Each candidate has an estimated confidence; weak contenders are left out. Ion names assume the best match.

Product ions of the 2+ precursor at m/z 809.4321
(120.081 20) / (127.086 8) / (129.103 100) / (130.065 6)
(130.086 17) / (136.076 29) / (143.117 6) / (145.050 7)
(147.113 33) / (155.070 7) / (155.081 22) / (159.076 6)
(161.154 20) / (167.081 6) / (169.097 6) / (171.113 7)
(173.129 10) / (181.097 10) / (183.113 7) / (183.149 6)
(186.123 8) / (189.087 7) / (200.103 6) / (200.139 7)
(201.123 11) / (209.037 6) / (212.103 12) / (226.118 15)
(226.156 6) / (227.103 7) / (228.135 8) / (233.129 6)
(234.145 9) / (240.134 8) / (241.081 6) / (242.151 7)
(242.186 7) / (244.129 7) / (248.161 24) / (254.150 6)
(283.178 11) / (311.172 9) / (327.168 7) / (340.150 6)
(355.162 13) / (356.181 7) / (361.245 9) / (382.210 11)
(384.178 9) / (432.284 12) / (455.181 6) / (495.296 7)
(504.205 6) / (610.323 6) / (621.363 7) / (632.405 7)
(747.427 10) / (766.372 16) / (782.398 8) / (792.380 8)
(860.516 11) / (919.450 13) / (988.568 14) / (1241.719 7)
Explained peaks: y1 +K (147.11); y2 +T (248.16); y3 +L (361.25); y4 +A (432.28); y6 +TV (632.41); y7 +D (747.43); y8 +L (860.52); y9 +Q (988.57); y12 +PGV (1241.72); y12²⁺ (621.36); b2 +ST (189.09); y1-H2O (129.10); y1-NH3 (130.09); int. GPG (212.10); int. PGV (254.15); int. GPGV (311.17); int. PGVQ (382.21); int. PGVQL (495.30); int. PGVQLD (610.32)
Putative IDs:
1. STMGPGVQLDTVALTK: almost certain, 99%
PTMs: none
Molecular formula: C69H120N18O24S
Theoretical neutral mass: 1616.8444 Da
Cleavages seen: 10 of 15
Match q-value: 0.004
From protein: Large ribosomal subunit protein uL1 (rplA, A0A0K2G9K8)
Precursor neutral mass: 1616.850 Da

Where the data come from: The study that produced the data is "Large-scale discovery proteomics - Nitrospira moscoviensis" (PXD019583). Organism: Nitrospira moscoviensis. Experimental condition: strain: M-1; genome: NZ_CP011801.1; material: cells; medium: NOB mineral salts medium with nitrite; setting: membrane bioreactor, steady state; extract: membrane protein fraction (DDM solubilised). Proteolytic enzyme: trypsin. Instrument for these spectra: Q Exactive.